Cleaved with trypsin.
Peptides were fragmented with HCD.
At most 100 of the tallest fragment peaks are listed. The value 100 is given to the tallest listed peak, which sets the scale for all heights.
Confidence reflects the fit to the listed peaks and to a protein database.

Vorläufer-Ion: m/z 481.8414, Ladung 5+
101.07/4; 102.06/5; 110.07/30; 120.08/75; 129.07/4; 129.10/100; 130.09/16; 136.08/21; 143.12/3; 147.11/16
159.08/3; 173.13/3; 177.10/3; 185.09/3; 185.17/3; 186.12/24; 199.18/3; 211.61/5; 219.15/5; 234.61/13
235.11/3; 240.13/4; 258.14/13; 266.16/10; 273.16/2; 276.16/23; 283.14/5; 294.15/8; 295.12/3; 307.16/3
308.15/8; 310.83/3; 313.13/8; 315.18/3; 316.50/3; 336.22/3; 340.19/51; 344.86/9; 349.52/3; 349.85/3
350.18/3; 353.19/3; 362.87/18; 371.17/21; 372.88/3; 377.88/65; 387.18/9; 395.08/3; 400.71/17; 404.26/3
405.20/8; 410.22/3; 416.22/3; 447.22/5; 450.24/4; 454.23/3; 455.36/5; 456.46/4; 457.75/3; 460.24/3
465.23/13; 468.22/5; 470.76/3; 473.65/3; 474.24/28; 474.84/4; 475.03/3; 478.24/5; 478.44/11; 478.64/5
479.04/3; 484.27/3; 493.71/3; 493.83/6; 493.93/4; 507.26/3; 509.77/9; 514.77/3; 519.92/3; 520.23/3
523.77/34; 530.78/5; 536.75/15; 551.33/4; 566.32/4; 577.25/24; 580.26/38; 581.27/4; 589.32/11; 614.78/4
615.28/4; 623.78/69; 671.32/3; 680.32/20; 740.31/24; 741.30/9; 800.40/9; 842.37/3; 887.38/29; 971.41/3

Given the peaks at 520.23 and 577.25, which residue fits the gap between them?
A residue mass of 57.02, that of glycine (G), matches the observed gap of 57.02.

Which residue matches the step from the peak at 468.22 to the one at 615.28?
The residue matching the gap of 147.06 is phenylalanine (F), residue mass 147.07.

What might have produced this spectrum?
HKSDFGKFVLSSGKFYGDEEK
Estimated confidence: very strong

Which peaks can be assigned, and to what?
147.11 (y1), 276.16 (y2), 405.20 (y3), 520.23 (y4), 577.25 (y5), 740.31 (y6), 887.38 (y7), 536.75 (y9(2+)), 580.26 (y10(2+)), 387.18 (y10(3+)), 623.78 (y11(2+)), 680.32 (y12(2+)), 266.16 (b2), 353.19 (b3), 177.10 (b3(2+)), 468.22 (b4), 234.61 (b4(2+)), 615.28 (b5), 308.15 (b5(2+)), 800.40 (b7), 400.71 (b7(2+)), 474.24 (b8(2+)), 316.50 (b8(3+)), 523.77 (b9(2+)), 349.52 (b9(3+)), 416.22 (b11(3+)), 129.10 (y1-H2O), 130.09 (y1-NH3), 258.14 (y2-H2O), 614.78 (y11-H2O(2+)), 671.32 (y12-H2O(2+)), 465.23 (b8-H2O(2+)), 514.77 (b9-H2O(2+)), 478.24 (prec-H2O(5+)), 478.44 (prec-NH3(5+)), 186.12 (internal-GK), 273.16 (internal-SGK), 102.06 (E immonium), 110.07 (H immonium), 120.08 (F immonium), 136.08 (Y immonium), 235.11 (b4(2+) M+1), 349.85 (b9(3+) M+1), 478.64 (prec-NH3(5+) M+1)

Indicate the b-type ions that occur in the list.
b2, b3, b4, b5, b7, b8, b9 and b11.

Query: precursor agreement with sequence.
Computed m/z 481.8413, giving +0.3 ppm error.